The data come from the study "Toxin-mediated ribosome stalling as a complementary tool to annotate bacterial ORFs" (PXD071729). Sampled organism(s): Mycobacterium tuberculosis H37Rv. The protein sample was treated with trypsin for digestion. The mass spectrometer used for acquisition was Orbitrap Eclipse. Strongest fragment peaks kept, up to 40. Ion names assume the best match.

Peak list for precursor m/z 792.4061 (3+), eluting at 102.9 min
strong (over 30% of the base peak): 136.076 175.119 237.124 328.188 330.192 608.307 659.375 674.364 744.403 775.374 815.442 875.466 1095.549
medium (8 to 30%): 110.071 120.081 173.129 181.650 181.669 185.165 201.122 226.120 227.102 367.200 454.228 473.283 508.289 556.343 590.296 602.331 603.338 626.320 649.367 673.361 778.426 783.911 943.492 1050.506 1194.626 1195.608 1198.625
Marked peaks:
ion	m/z
imm H	110.071
imm Y	136.076
y1	175.119
GPA internal	226.120
b8++	367.200
b5	508.289
y5	649.367
y7	875.466
b11-H2O	1050.506
y9	1095.549
y10	1194.626
ID: HGTVIGPAM[Oxidation]TSLVGYPELTPYR
Estimated probability: 90%
Modified residues: oxidation on M9
Mass error: -1.1 ppm
Explained intensity: 32%
Bonds covered: 7 of 21
Protein: Possible carboxylase (Rv1722, P71980)
Position in protein: 239-260
Organism: Mycobacterium tuberculosis
Residues the ladder does not order: H1-I5, G6-A8, M9-L12, G14-Y15, P16-E17, L18-Y21